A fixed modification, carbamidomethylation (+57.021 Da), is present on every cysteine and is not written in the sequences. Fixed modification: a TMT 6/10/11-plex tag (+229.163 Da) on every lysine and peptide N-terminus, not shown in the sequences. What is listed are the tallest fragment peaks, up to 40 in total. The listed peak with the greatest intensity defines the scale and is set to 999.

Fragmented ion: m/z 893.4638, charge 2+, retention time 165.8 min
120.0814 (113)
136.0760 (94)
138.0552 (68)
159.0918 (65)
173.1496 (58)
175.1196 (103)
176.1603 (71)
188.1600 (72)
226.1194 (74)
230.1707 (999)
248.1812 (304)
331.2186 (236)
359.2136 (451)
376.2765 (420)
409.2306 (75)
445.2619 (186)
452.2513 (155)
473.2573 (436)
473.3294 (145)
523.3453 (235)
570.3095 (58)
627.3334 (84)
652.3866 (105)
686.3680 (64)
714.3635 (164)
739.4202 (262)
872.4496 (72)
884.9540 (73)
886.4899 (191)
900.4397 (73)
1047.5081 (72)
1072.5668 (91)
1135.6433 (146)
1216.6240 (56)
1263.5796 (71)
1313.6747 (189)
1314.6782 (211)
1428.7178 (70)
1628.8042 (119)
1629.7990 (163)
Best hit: ENPGSWFSEFK
Probability correct: 0.99
Mods: only the fixed ones
Backbone bonds with an ion: 10 of 10
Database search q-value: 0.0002
Source protein: Collagen alpha-1(V) chain (COL5A1, P20908)
Organism: Homo sapiens
Order not fixed by the main ion series: none
Fragment annotation:
m/z 230.17: cleaved tag
m/z 359.21: b1
m/z 473.26: b2
m/z 376.28: y1
m/z 739.42: y4
m/z 331.22: a1
m/z 523.35: y2
m/z 1314.68: y9 13C
m/z 886.49: y5
m/z 1313.67: y9
m/z 445.26: a2
m/z 714.36: b5
m/z 120.08: imm F
m/z 652.39: y3
m/z 1072.57: y6
m/z 627.33: b4
m/z 900.44: b6
m/z 884.95: p-17(2+)
m/z 872.45: a6
m/z 1047.51: b7
m/z 1263.58: b9
m/z 159.09: imm W
m/z 686.37: a5
m/z 570.31: b3
m/z 1216.62: y8

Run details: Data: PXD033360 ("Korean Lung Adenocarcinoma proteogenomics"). The sample was prepared from Homo sapiens. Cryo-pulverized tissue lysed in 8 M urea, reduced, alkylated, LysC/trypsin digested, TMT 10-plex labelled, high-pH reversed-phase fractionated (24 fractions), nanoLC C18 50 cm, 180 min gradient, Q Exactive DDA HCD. Conditions of this sample: material: lung tissue; clinical group: never-smoker lung adenocarcinoma without EGFR or ALK alteration; extract: tryptic peptides, high-pH reversed-phase fraction, global proteome; fraction: 24. Peptides were generated by digestion with trypsin. Instrument = Q Exactive; fragmentation = HCD.